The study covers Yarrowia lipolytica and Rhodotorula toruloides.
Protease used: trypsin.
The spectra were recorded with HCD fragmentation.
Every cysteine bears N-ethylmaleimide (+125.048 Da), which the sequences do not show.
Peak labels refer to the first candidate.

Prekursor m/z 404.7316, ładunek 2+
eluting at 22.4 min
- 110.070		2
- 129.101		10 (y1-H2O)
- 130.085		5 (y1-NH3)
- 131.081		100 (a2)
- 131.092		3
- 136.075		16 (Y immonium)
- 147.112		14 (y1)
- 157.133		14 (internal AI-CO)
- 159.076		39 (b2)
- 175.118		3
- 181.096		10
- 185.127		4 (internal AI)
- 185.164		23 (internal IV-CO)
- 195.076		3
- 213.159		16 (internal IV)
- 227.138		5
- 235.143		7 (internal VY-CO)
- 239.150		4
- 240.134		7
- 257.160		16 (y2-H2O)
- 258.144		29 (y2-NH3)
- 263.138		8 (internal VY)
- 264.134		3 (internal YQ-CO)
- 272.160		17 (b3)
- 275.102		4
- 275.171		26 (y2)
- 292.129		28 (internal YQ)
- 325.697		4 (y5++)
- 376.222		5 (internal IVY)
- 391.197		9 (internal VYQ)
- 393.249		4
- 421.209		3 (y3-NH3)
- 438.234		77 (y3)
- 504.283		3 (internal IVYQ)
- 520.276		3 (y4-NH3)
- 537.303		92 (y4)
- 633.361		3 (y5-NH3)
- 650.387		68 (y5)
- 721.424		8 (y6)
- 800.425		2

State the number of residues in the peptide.
It contains 7 residues.

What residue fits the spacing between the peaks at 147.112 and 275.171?
The difference is 128.059, which corresponds to glutamine (Q), residue mass 128.059.

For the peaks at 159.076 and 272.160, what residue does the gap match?
The peaks are 113.084 apart, matching leucine or isoleucine (L/I) with residue mass 113.084.

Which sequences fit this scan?
SAIVYQK (very strong, 99%)